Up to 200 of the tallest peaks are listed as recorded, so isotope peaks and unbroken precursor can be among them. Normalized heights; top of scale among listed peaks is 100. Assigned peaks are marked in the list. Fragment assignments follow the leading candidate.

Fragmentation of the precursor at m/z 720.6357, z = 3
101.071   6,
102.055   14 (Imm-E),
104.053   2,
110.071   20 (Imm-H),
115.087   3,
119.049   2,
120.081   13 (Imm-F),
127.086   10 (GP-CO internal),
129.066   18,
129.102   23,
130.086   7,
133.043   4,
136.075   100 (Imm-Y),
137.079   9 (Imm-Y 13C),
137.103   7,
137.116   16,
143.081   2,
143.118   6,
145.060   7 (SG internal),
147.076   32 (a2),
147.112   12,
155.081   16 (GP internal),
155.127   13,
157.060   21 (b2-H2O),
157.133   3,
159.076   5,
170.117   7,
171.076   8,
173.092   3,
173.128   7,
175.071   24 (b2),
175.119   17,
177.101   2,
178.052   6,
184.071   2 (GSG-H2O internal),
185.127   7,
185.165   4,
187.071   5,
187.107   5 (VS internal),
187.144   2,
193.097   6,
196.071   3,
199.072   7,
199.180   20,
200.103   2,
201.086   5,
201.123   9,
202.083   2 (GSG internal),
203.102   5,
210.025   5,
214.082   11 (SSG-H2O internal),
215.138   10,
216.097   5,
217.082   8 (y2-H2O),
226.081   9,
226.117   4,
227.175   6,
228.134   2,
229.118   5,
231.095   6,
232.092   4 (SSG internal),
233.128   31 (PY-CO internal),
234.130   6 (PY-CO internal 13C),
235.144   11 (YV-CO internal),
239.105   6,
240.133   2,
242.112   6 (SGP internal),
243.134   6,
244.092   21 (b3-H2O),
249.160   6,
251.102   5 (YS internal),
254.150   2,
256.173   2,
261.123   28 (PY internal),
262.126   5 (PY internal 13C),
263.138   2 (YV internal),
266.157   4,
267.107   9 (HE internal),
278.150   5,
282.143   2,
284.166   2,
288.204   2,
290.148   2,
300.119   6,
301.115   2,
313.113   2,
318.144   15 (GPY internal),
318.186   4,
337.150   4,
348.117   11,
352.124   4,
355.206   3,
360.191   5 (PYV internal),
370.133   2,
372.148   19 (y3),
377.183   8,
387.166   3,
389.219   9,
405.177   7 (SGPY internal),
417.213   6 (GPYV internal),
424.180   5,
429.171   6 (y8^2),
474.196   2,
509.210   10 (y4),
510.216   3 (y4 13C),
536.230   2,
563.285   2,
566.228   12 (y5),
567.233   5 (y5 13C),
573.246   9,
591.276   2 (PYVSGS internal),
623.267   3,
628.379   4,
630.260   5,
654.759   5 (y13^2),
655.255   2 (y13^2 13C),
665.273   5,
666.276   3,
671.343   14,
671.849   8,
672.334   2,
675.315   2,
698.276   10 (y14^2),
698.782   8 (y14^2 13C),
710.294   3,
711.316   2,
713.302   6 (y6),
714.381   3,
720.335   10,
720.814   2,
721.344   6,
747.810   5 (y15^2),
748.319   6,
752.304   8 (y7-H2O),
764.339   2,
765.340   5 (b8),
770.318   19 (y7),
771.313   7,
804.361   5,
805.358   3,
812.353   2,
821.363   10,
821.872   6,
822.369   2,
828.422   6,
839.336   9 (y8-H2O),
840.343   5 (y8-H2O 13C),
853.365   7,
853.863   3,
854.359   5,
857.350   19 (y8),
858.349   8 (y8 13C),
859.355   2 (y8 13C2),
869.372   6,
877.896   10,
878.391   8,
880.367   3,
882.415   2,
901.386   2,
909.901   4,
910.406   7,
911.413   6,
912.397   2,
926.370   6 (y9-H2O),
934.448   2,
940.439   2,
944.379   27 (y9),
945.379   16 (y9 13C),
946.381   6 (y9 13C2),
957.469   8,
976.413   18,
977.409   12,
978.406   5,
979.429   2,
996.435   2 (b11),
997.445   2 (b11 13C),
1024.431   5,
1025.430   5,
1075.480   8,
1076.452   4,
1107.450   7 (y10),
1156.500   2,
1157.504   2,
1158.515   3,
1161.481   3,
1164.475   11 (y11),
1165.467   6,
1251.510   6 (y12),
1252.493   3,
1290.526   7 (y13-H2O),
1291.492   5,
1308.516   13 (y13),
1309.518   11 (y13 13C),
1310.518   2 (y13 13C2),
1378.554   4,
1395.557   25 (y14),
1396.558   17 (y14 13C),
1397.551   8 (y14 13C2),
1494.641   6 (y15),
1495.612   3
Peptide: SSSSGPYVSGSGYSSGFGHHES
Est. probability: 99%
Molecular formula: C91H126N26O36
Theoretical neutral mass: 2158.8828 Da
Intensity explained: 53%
Protein: Hornerin (HRNR, Q86YZ3)
Residues: 449-470
Observed mass: 2158.885 Da

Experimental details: Taxon: Homo sapiens. Sample conditions: material: breast tumour tissue (FFPE) spiked with super-SILAC mix. Fragmentation mode: HCD.